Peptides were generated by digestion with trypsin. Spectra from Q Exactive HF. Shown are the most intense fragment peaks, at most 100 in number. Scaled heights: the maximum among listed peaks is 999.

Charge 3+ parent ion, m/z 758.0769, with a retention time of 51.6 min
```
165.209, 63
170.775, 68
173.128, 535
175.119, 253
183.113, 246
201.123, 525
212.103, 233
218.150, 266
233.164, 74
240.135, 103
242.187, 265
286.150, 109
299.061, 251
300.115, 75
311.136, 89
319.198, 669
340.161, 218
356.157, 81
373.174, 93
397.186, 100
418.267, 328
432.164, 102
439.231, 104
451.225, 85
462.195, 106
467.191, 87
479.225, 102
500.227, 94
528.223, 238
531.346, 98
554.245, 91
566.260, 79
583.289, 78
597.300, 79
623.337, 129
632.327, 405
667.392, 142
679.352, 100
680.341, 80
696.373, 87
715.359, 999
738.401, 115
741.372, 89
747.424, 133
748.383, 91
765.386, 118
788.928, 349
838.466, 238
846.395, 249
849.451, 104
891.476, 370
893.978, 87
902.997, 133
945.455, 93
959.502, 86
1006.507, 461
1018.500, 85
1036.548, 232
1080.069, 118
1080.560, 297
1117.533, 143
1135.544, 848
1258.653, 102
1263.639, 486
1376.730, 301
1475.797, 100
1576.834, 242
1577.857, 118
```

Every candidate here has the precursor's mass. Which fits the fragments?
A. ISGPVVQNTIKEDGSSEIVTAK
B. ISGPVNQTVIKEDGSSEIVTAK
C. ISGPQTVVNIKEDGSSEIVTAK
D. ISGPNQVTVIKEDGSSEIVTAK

It is D, ISGPNQVTVIKEDGSSEIVTAK. How many b and y ions does each candidate match? 15 for A, 20 for B, 15 for C and 22 for D.

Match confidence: 0.90
Peak assignments: a2 at 173.13, b2-H2O at 183.11, b2 at 201.12, PN internal at 212.10, y2 at 218.15, b3-H2O at 240.14, IK internal at 242.19, y3 at 319.20, PNQ internal at 340.16, SGPN internal at 356.16, KED internal at 373.17, GPNQ internal at 397.19, y4 at 418.27, PNQV internal at 439.23, b5-H2O at 451.23, y5 at 531.35, b6 at 597.30, y12++ at 632.33, b7-NH3 at 679.35, b7 at 696.37, y14++ at 738.40, y7 at 747.42, y15++ at 788.93, y16++ at 838.47, y9 at 891.48, y17-NH3++ at 893.98, y18++ at 959.50, y10 at 1006.51, y20++ at 1036.55, y21++ at 1080.07, y11-H2O at 1117.53, y11 at 1135.54, y12 at 1263.64, y13 at 1376.73, y14 at 1475.80, y15 at 1576.83